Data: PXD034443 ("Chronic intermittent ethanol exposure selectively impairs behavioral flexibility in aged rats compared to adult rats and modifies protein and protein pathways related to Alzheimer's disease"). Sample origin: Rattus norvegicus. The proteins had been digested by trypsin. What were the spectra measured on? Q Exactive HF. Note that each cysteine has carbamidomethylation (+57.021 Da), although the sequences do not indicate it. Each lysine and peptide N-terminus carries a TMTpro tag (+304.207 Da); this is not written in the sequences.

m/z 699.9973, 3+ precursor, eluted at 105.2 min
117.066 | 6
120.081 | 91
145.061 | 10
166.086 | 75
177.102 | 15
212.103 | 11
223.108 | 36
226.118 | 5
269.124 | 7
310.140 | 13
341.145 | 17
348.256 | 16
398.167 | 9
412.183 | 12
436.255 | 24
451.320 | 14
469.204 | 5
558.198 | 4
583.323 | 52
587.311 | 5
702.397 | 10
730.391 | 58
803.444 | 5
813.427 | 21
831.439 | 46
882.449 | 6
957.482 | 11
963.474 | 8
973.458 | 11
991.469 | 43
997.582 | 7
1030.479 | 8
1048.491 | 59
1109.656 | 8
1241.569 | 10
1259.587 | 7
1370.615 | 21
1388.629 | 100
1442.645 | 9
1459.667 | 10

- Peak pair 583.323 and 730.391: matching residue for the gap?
  The step is 147.068; phenylalanine (F) has residue mass 147.068 and matches it.

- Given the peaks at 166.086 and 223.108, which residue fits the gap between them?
  The spacing comes out at 57.022. That corresponds to glycine (G), residue mass 57.021.

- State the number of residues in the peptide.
  The peptide has 16 residues.

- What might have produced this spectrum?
  MFFTCGPNEAMVVSGF (very strong)

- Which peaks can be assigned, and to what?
  117.066 = int(SG-CO), 120.081 = immonium F, 145.061 = int(SG), 166.086 = y1, 212.103 = int(PN), 223.108 = y2, 269.124 = int(GPN), 310.140 = y3, 341.145 = int(PNE), 398.167 = int(GPNE), 412.183 = int(PNEA), 436.255 = b1, 583.323 = b2, 702.397 = a3, 730.391 = b3, 803.444 = a4, 813.427 = b4-H2O, 831.439 = b4, 963.474 = a5, 973.458 = b5-H2O, 991.469 = b5, 1030.479 = b6-H2O, 1048.491 = b6, 1241.569 = b8-H2O, 1259.587 = b8, 1370.615 = b9-H2O, 1388.629 = b9, 1442.645 = b10-NH3, 1459.667 = b10

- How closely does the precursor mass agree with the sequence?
  The m/z should be 699.9971 in theory, so the error is +0.3 ppm.

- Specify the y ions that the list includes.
  y1, y2 and y3.

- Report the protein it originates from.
  Flotillin-1 (Flot1, Q9Z1E1), residues 1 to 16; the same sequence is also encoded elsewhere (other genes: 1).